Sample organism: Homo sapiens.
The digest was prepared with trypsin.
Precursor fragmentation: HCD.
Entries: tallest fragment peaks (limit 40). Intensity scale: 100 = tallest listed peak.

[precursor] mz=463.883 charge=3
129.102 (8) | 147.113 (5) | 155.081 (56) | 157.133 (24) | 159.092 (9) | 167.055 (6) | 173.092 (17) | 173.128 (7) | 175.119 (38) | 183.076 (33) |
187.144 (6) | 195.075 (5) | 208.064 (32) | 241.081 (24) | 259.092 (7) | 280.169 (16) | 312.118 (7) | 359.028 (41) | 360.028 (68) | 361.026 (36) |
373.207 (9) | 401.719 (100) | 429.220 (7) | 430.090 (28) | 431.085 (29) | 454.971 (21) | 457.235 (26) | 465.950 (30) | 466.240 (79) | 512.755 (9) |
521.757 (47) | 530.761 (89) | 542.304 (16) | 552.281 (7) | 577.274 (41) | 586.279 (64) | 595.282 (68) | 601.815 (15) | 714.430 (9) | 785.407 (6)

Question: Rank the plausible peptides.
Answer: EAEEEGWLRDR 0.99

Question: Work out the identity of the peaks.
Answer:
mz,ion
159.09,imm(W)
173.09,a2+
175.12,y1+
183.08,b2-H2O+
241.08,int. EE-H2O
259.09,int. EE
280.17,y4++
312.12,b3-H2O+
373.21,y5++
401.72,y6++
429.22,y3-NH3+
457.24,y7-H2O++
466.24,y7++
521.76,y8-H2O++
530.76,y8++
542.30,y4-NH3+
586.28,y9-H2O++
595.28,y9++
785.41,y6-NH3+

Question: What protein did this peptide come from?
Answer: Dynein regulatory complex protein 10 (IQCD, Q96DY2), residues 120 to 130.

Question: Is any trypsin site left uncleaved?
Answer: Missed cleavage count: 1; located after R9.

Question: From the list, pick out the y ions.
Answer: y1, y4, y5, y6, y7, y8 and y9.